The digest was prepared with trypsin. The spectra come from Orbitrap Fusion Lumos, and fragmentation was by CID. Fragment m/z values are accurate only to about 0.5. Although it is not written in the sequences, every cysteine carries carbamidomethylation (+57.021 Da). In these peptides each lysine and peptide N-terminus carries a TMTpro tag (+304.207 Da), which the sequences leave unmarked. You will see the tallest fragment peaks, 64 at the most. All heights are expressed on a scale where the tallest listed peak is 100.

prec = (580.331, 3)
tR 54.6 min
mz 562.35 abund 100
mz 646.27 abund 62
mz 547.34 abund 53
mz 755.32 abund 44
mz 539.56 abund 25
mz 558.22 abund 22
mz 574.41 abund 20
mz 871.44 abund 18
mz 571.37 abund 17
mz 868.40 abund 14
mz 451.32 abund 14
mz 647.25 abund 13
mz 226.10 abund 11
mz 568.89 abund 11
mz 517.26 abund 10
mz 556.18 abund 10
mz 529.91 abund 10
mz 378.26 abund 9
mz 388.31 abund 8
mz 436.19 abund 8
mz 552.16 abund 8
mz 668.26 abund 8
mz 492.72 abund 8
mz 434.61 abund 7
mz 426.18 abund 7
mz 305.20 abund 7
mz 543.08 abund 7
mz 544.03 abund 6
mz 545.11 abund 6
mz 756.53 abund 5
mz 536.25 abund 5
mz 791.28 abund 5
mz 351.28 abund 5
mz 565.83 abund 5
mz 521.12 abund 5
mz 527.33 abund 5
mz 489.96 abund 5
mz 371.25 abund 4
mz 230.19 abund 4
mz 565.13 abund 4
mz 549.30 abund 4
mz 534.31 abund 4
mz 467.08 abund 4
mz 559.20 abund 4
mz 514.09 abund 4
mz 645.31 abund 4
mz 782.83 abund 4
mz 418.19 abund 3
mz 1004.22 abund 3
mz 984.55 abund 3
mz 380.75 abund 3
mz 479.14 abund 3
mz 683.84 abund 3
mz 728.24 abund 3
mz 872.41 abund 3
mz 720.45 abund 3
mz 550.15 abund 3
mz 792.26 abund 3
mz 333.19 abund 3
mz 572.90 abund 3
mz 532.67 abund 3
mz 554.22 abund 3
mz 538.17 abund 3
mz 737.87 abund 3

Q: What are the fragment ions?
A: 378.26 = y6++, 418.19 = b1, 426.18 = y3, 492.72 = b6++, 517.26 = b2, 536.25 = b7++, 547.34 = y9++, 574.41 = p-H2O+++, 646.27 = b3, 647.25 = b3 isotope, 668.26 = y5, 755.32 = y6, 782.83 = b11++, 868.40 = y7, 871.44 = b5, 872.41 = b5 isotope, 984.55 = b6

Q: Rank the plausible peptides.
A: LVEPQISELNHR, very strong

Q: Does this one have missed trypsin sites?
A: None present.